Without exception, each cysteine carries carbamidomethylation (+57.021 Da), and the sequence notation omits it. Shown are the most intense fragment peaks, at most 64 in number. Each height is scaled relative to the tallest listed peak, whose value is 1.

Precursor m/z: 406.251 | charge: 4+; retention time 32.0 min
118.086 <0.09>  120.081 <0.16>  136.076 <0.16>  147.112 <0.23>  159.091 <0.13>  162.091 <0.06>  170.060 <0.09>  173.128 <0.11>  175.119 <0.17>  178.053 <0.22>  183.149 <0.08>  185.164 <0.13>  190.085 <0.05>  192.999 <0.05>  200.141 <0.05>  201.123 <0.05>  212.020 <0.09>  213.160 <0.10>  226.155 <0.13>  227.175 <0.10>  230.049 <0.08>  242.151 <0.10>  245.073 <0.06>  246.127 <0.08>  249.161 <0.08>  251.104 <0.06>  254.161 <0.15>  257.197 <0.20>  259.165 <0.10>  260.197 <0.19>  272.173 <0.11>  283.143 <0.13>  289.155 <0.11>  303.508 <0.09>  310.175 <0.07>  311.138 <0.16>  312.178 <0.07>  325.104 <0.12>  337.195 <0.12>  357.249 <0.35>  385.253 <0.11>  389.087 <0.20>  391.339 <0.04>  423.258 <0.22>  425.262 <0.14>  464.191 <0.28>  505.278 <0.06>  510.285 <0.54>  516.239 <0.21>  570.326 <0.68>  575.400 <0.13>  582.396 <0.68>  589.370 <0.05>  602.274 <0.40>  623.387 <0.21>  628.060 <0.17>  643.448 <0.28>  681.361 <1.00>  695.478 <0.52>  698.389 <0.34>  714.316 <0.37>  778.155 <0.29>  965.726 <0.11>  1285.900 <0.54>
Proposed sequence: RPTSCLLVLPKPIK
Chance of being right: 0.99
Modified residues: only the fixed ones
Chemical formula: C74H132N20O18S
Theoretical neutral mass: 1620.9749 Da
Bonds covered: 8 of 13
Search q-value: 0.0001
From protein: H/ACA ribonucleoprotein complex subunit 2 (CHLRE_16g690500v5, A8JB67)
Organism: Chlamydomonas reinhardtii
Precursor neutral mass: 1620.975 Da
Annotated peaks:
147.112 → y1
254.161 → b2
260.197 → y2
337.195 → b3-H2O
357.249 → y3
423.258 → y11+++
582.396 → y5
602.274 → b5
695.478 → y6

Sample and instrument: The sample was obtained from Chlamydomonas reinhardtii. Protease: trypsin. The mass spectrometer used for acquisition was Q Exactive HF.